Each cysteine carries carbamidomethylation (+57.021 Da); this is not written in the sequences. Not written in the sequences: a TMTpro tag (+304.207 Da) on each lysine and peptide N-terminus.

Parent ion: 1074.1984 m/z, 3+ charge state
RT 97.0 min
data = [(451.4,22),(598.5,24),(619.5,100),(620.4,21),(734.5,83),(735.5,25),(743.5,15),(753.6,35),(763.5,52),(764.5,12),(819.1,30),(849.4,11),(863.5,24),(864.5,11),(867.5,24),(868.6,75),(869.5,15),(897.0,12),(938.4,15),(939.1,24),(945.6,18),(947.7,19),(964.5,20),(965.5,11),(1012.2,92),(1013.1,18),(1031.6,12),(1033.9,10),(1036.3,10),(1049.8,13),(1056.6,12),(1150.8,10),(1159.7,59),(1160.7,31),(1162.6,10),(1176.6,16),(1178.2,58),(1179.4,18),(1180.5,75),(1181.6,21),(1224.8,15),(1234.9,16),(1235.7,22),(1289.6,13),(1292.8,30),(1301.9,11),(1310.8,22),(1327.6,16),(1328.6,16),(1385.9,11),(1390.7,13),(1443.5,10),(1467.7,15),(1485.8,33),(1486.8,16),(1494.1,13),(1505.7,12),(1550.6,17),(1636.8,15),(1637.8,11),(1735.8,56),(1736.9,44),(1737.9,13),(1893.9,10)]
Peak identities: 451.4 is y1; 619.5 is y3; 620.4 is y3 isotope; 734.5 is y4; 735.5 is y4 isotope; 743.5 is y11^2; 753.6 is b10^2; 819.1 is b11^2; 849.4 is y13-H2O^2; 863.5 is y5; 864.5 is y5 isotope; 868.6 is b12^2; 897.0 is b13^2; 945.6 is b5; 947.7 is b14^2; 964.5 is y6; 965.5 is y6 isotope; 1012.2 is b15-H2O^2; 1031.6 is y16^2; 1159.7 is b7; 1160.7 is b7 isotope; 1162.6 is y8-H2O; 1180.5 is y8; 1181.6 is y8 isotope; 1292.8 is b20-H2O^2; 1301.9 is b20^2; 1327.6 is y9; 1328.6 is y9 isotope; 1385.9 is b22^2; 1390.7 is b9; 1467.7 is y11-H2O; 1485.8 is y11; 1486.8 is y11 isotope; 1505.7 is b10; 1636.8 is b11; 1637.8 is b11 isotope; 1735.8 is b12; 1736.9 is b12 isotope; 1893.9 is b14
Candidate: LLNNWDVCADMVGTFTDTEDPAK (firm, 99%)
Elemental formula: C128[13C]14H220N30[15N]4O46S2; Calculated mass: 3219.5713 Da; Error: +0.6 ppm; Bond coverage: 14 of 22; Taxon: Homo sapiens; Residues the ladder does not order: L1-W5, D6-V7, C8-A9, T16-D17, P21-A22

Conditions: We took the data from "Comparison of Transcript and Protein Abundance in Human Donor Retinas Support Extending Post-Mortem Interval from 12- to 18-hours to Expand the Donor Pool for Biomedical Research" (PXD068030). organism=Homo sapiens. Sample details: material: retina (macular punch inferior to fovea); mixed in multiplex: post-mortem interval 12 h and 18 h, 7 donors; fraction: high pH fraction 27% acetonitrile. Peptides were generated by digestion with trypsin. Acquisition: CID on Orbitrap Eclipse. Expect fragment mass errors of up to 0.5 m/z.